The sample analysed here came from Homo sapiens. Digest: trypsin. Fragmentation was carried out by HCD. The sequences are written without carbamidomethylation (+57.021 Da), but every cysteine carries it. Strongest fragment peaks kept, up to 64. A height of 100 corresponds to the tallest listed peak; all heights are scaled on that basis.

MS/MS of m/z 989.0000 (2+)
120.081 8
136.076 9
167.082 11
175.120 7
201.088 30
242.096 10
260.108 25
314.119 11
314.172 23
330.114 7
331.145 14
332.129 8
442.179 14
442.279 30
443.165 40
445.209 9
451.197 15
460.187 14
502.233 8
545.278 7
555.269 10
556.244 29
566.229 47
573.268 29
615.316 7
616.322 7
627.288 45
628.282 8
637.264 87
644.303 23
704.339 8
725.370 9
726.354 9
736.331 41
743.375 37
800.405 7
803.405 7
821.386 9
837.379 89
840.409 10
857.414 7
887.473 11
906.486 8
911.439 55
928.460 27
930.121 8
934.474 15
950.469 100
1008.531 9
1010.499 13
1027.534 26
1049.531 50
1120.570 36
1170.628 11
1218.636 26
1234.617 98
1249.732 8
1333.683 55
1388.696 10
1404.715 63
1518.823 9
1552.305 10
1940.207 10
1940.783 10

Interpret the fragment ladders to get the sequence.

The precursor's neutral mass is 1975.985 Da, given m/z 989.0000 and charge 2+.

y series, C-terminal residue first, counted from water plus a proton (19.018):
y1 175.120: +156.102 = R
y3 451.197: +276.077 = tentatively E + M(+15.99), order unknown
y4 566.229: +115.032 = D
y5 637.264: +71.035 = A
y6 736.331: +99.067 = V
y7 837.379: +101.048 = T
y8 950.469: +113.090 = L/I
y9 1049.531: +99.062 = V
y10 1120.570: +71.039 = A
y11 1234.617: +114.047 = N
y12 1333.683: +99.066 = V
y13 1404.715: +71.032 = A
From the last y ion up to MH+: 572.28 = a gap, left open

b ladder (N-terminus first), start = proton (1.007):
b2 260.108: +259.101 = tentatively C(+57.02) + V, or M + Q, order unknown
b3 331.145: +71.037 = A
b4 460.187: +129.042 = E
b5 573.268: +113.081 = L/I
b6 644.303: +71.035 = A
b7 743.375: +99.072 = V
b8 857.414: +114.039 = N
b9 928.460: +71.046 = A
b10 1027.534: +99.074 = V

Together the steps give {259.101}AELAVNAVLTVAD{276.077}R, with each open stretch written as its mass. Mass does not tell L from I, so L stands for either.

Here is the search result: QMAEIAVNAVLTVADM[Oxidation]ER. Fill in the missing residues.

Gap 259.101 -> QM (259.099)
Gap 276.077 -> M[Oxidation]E (276.078)
Whole peptide: calculated 1975.971 Da, measured 1975.985.

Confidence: 0.99
Assigned peaks: 175.120: y1, 201.088: int. AE, 242.096: b2-H2O, 260.108: b2, 314.119: b3-NH3, 314.172: int. AEI, 331.145: b3, 332.129: int. MAE, 442.179: b4-H2O, 443.165: b4-NH3, 445.209: int. MAEI, 451.197: y3, 460.187: b4, 545.278: a5, 555.269: b5-H2O, 556.244: b5-NH3, 566.229: y4, 573.268: b5, 627.288: b6-NH3, 637.264: y5, 644.303: b6, 725.370: b7-H2O, 726.354: b7-NH3, 736.331: y6, 743.375: b7, 837.379: y7, 857.414: b8, 911.439: b9-NH3, 928.460: b9, 950.469: y8, 1010.499: b10-NH3, 1027.534: b10, 1049.531: y9, 1120.570: y10, 1234.617: y11, 1333.683: y12, 1404.715: y13